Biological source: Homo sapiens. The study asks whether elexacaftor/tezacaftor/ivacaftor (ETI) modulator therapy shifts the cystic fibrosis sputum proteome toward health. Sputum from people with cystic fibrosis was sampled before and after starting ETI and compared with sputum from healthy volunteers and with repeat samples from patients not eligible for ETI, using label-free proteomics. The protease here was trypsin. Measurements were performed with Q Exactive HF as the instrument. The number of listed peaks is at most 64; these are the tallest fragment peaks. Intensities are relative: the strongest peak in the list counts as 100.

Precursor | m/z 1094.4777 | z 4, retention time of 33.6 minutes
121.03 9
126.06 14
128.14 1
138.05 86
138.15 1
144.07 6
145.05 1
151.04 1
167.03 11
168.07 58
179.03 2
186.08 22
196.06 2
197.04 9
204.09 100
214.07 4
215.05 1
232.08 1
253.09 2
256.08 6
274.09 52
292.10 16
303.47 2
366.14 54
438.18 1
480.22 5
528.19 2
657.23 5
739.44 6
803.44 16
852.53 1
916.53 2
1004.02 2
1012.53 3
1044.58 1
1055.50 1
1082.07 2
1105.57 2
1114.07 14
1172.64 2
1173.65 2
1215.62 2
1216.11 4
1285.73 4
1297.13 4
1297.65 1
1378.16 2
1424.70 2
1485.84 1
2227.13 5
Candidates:
#1 DHNATSILQQLPLLSAM(ox)R carrying about 2351 Da of N-glycan of unsettled composition | 90%
Annotated peaks:
121.03 9 unknown
126.06 14 unknown
128.14 1 unknown
138.05 86 ox HexNAc fragment
138.15 1 unknown
144.07 6 ox HexNAc fragment
145.05 1 unknown
151.04 1 unknown
167.03 11 unknown
168.07 58 ox HexNAc-2H2O
179.03 2 unknown
186.08 22 ox HexNAc-H2O
196.06 2 unknown
197.04 9 unknown
204.09 100 ox HexNAc
214.07 4 unknown
215.05 1 unknown
232.08 1 unknown
253.09 2 b2
256.08 6 unknown
274.09 52 unknown
292.10 16 unknown
303.47 2 unknown
366.14 54 ox HexHexNAc
438.18 1 b4
480.22 5 y4
528.19 2 ox Hex2HexNAc
657.23 5 unknown
739.44 6 y7-CH4SO
803.44 16 y7
852.53 1 y8-CH4SO
916.53 2 y8
1004.02 2 unknown
1012.53 3 Y0^2+
1044.58 1 y9
1055.50 1 unknown
1082.07 2 unknown
1105.57 2 unknown
1114.07 14 Y1^2+
1172.64 2 y10
1173.65 2 y10 iso1
1215.62 2 Y2^2+
1216.11 4 Y2^2+ iso1
1285.73 4 y11
1297.13 4 unknown
1297.65 1 unknown
1378.16 2 unknown
1424.70 2 unknown
1485.84 1 y13
2227.13 5 Y1